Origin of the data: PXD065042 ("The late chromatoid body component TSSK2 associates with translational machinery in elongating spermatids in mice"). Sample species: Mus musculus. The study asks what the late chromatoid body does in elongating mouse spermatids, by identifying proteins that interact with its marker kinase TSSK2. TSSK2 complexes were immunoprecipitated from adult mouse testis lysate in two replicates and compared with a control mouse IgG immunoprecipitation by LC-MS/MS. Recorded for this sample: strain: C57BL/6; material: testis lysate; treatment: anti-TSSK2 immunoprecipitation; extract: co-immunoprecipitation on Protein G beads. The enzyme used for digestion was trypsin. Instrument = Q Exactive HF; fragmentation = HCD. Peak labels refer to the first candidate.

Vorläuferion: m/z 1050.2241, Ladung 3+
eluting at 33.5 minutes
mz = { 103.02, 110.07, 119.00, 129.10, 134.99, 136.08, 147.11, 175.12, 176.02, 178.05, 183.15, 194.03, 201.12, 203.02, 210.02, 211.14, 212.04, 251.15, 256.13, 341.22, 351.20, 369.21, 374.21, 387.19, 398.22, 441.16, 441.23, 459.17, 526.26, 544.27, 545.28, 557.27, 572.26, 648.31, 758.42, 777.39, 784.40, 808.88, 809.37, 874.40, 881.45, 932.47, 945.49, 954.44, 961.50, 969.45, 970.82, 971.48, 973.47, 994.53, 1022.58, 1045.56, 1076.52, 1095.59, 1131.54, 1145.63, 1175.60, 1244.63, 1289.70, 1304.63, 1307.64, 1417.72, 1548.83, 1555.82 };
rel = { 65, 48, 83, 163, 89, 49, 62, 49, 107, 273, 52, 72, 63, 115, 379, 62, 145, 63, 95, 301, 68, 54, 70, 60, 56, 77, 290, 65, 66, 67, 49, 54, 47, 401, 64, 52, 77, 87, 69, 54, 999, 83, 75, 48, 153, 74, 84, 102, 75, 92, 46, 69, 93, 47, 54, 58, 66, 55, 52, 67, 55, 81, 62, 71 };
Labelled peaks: 136.08 (imm Y), 175.12 (y(1)), 201.12 (a(2)), 374.21 (internal PLY), 441.16 (b(4)-H2O), 441.23 (y(7)++), 459.17 (b(4)), 572.26 (b(5)), 784.40 (y(6)), 881.45 (y(7)), 954.44 (b(9)), 994.53 (y(8)), 1095.59 (y(9)), 1555.82 (y(13))
Assignment: EVDDLGPEVGDIKIIPLYSTLPPQQQQR - 0.90
Molecular formula: C140H226N36O46
Intensity explained: 30%
Protein: ATP-dependent RNA helicase DHX15 (Dhx15, O35286)
Protein positions: 372-399
Taxon: Mus musculus
Observed mass: 3147.650 Da
Residues the ladder does not order: E1-D4, G6-V9, G10-I15, P16-S19, P23-Q27